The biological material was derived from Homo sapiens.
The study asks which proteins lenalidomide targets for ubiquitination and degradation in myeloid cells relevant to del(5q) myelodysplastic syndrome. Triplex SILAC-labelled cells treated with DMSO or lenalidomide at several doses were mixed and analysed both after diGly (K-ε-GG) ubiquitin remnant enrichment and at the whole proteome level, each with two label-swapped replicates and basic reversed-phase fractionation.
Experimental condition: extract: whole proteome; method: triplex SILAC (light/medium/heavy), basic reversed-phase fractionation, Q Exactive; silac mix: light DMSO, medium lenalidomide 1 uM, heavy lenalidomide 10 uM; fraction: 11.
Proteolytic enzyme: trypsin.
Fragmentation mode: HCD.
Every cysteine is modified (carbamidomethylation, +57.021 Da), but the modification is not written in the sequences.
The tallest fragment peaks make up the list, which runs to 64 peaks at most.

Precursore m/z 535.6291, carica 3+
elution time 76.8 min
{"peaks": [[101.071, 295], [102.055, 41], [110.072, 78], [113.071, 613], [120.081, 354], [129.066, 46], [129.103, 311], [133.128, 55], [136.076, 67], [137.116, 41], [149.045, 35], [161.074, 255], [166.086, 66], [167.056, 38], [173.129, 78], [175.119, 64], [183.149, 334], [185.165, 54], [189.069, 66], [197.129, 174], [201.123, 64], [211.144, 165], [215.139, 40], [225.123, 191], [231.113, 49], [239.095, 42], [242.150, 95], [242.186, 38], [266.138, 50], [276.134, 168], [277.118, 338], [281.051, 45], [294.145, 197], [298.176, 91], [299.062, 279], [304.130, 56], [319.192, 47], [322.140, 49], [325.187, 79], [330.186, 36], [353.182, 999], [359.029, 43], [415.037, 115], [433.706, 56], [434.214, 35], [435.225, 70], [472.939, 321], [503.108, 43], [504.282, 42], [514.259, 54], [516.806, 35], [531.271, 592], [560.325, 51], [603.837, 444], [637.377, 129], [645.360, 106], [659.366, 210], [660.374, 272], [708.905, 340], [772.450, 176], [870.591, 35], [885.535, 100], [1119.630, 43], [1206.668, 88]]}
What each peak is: {"175.12": "y1 +R", "434.21": "y3 +MQ", "531.27": "y4 +P", "266.14": "y4++", "659.37": "y5 +K", "330.19": "y5++", "772.45": "y6 +L", "885.54": "y7 +L", "516.81": "y8++ +F", "1119.63": "y9 +S", "560.33": "y9++", "1206.67": "y10 +S", "603.84": "y10++", "660.37": "y11++ +L", "708.91": "y12++ +P", "472.94": "y12+++", "189.07": "b2 +GM", "161.07": "a2", "298.18": "PLS internal", "304.13": "SSF-H2O internal", "322.14": "SSF internal", "435.23": "LSSF internal", "645.36": "PLSSFL internal", "101.07": "imm. Q", "120.08": "imm. F"}
Leading candidate: GMPLSSFLLKPMQR
P(correct): 50%
Other possibilities: GMPLSSFILKPMQR - 50%